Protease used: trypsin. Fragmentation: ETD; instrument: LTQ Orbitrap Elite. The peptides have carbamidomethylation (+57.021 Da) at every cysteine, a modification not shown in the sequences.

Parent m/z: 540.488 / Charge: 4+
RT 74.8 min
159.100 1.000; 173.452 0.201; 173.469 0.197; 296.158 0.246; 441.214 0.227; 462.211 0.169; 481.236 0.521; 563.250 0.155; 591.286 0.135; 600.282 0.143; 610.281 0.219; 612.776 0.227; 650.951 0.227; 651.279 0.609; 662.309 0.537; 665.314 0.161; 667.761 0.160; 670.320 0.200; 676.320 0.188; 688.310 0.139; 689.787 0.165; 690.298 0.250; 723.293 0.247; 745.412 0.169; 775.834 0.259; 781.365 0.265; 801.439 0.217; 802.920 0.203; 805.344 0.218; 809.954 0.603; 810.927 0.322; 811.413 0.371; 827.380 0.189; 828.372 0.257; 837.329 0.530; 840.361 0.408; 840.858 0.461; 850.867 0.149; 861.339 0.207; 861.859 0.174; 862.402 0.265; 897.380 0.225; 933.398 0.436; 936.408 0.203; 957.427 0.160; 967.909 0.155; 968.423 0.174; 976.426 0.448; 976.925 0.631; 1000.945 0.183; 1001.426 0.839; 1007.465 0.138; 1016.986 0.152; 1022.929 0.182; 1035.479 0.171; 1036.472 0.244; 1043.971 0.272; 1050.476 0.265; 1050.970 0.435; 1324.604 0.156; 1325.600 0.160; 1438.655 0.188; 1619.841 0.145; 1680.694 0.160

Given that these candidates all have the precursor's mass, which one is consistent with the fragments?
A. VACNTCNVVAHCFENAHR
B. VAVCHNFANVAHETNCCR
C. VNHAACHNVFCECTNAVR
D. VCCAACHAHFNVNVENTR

Answer: A
Matched c and z ion counts: 16 for A, 2 for B, 3 for C and 3 for D.

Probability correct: 99%
Peak labels:
159.100	z1+
296.158	z2+
462.211	c4+
481.236	z4+
563.250	c5+
610.281	z5+
612.776	z10++
662.309	z11++
723.293	c6+
775.834	c13++
837.329	c7+
840.361	c14++
840.858	c14++ iso1
897.380	c15++
933.398	y7+
936.408	c8+
1001.426	c17++
1035.479	c9+
1438.655	z12+H+